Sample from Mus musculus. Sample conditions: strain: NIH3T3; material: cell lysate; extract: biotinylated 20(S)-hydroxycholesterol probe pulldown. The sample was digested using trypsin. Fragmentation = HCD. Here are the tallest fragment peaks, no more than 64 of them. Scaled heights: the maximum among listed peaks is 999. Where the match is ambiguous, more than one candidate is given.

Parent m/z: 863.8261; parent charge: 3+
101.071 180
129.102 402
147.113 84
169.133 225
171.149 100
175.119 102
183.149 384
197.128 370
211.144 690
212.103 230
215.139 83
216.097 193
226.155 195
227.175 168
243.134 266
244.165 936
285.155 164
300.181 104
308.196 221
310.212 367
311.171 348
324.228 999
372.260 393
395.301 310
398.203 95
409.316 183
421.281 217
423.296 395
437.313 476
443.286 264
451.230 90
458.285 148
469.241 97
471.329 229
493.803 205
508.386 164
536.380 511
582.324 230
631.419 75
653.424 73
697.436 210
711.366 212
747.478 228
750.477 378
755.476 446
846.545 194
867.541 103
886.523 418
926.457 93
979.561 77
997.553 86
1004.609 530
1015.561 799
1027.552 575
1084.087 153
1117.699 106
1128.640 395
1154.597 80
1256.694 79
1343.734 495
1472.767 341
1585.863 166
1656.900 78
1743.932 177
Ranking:
1) VPLLLPNVSALESQIEMGNIVKPK [high]
Molecular formula: C117H201N29O34S | Monoisotopic mass: 2588.4611 Da | Precursor error: -1.8 ppm | Bond coverage: 19 of 23 | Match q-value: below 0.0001 | Source protein: Reticulon-4 (Rtn4, Q99P72) | Location: 918-941 | Precursor neutral mass: 2588.456 Da
Peak identities:
| m/z | ion |
|---|---|
| 101.071 | imm(Q) |
| 129.102 | y1-H2O |
| 147.113 | y1 |
| 169.133 | a2 |
| 183.149 | internal PL-CO |
| 197.128 | b2 |
| 211.144 | internal PL |
| 212.103 | internal PN |
| 215.139 | internal LE-CO |
| 216.097 | internal SQ |
| 226.155 | y2-H2O |
| 227.175 | internal LL |
| 243.134 | internal LE |
| 244.165 | y2 |
| 285.155 | internal GNI |
| 310.212 | b3 |
| 311.171 | internal PNV |
| 324.228 | internal PLL |
| 372.260 | y3 |
| 395.301 | a4 |
| 398.203 | internal PNVS |
| 423.296 | b4 |
| 437.313 | internal PLLL |
| 469.241 | internal PNVSA |
| 471.329 | y4 |
| 508.386 | a5 |
| 536.380 | b5 |
| 582.324 | internal PNVSAL |
| 747.478 | b7 |
| 755.476 | y7 |
| 846.545 | b8 |
| 886.523 | y8 |
| 997.553 | y9-H2O |
| 1004.609 | b10 |
| 1015.561 | y9 |
| 1027.552 | y19^2+ |
| 1084.087 | y20^2+ |
| 1117.699 | b11 |
| 1128.640 | y10 |
| 1256.694 | y11 |
| 1343.734 | y12 |
| 1472.767 | y13 |
| 1585.863 | y14 |
| 1656.900 | y15 |
| 1743.932 | y16 |